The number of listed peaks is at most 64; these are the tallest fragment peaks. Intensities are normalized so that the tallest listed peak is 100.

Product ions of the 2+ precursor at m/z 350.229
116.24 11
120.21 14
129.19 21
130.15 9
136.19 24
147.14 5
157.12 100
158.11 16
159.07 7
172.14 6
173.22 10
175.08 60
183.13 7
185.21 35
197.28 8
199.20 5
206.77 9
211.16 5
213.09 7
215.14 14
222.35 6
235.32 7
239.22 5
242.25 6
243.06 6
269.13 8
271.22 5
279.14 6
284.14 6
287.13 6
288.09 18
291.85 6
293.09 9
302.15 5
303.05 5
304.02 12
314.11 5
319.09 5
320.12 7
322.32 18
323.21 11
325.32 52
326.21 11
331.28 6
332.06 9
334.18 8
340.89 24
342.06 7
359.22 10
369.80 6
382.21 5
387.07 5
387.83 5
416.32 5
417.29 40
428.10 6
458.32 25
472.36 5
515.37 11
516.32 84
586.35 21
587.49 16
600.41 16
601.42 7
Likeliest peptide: VGAIAIR
How sure: 0.50
Not ruled out: VGALAIR (0.50)
These differ only by I and L, which have the same mass.
What each peak is (best match): 157.12 b2 | 175.08 y1 | 271.22 y2-NH3 | 288.09 y2 | 359.22 y3 | 472.36 y4 | 600.41 y6 | 601.42 y6 iso1

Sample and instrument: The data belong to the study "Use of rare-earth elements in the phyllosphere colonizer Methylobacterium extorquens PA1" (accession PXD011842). The sample was prepared from Methylorubrum extorquens PA1. Sample conditions: strain: PA1; material: bacterial cells; setting: in planta (Arabidopsis thaliana phyllosphere). The peptides result from digestion with trypsin. Mass spectrometer: Orbitrap Fusion. Fragmentation method: HCD. Expect fragment mass errors of up to 0.5 m/z.